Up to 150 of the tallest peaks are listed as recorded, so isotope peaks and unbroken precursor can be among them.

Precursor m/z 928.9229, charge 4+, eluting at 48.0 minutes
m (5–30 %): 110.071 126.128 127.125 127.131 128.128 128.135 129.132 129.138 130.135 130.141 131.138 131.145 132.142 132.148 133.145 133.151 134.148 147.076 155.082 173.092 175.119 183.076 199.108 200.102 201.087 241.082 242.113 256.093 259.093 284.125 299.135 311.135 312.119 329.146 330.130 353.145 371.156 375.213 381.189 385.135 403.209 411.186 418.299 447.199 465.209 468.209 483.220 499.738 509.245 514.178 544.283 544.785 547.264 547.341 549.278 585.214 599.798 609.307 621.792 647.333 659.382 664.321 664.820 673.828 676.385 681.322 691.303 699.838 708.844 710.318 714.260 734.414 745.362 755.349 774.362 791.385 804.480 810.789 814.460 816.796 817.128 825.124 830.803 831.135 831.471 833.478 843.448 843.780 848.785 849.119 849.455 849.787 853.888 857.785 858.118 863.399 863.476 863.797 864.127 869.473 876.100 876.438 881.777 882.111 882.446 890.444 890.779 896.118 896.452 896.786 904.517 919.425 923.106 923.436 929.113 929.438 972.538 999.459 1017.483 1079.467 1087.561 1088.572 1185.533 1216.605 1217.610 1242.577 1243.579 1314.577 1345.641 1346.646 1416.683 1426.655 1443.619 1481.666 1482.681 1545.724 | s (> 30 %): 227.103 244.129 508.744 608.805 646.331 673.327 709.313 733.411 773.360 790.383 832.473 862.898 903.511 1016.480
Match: (tmtpro)-SSWIDPPEEEHS(ph)PQLTQAELES(ph)C(cam)M(ox)K(tmtpro)
Probability: 0.30
Runners-up: (tmtpro)-S(ph)ASFQDVDTANSSC(cam)HHQDRGGALQDRESPR, 0.15; (tmtpro)-SSWIDPPEEEHS(ph)PQLT(ph)QAELESC(cam)M(ox)K(tmtpro), 0.05
Observed mass: 3711.662 Da
Annotated peaks, taking the likeliest candidate: [(1345.641, "b9"), (110.071, "Imm-H"), (1087.561, "b7"), (132.142, "reporter"), (132.148, "reporter"), (130.141, "reporter"), (127.131, "reporter"), (131.145, "reporter"), (133.145, "reporter"), (1216.605, "b8"), (129.132, "reporter"), (128.135, "reporter"), (126.128, "reporter"), (131.138, "reporter"), (130.135, "reporter"), (134.148, "reporter"), (919.425, "y12^2"), (128.128, "reporter"), (129.138, "reporter"), (133.151, "reporter"), (127.125, "reporter"), (1217.610, "b8+i"), (1346.646, "b9+i"), (599.798, "y7-H3PO4^2"), (1088.572, "b7+i")]

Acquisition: This one is from Homo sapiens. The sample: strain: HEC-50B; material: cells; time: 12 days culture; extract: phosphopeptides (Fe-NTA enrichment); mixed conditions: wild type and MAPK14 knockout, 2D monolayer and 3D spheroid; fraction: 1. Proteolytic enzyme: trypsin. Spectra from Orbitrap Exploris 480, fragmentation method HCD.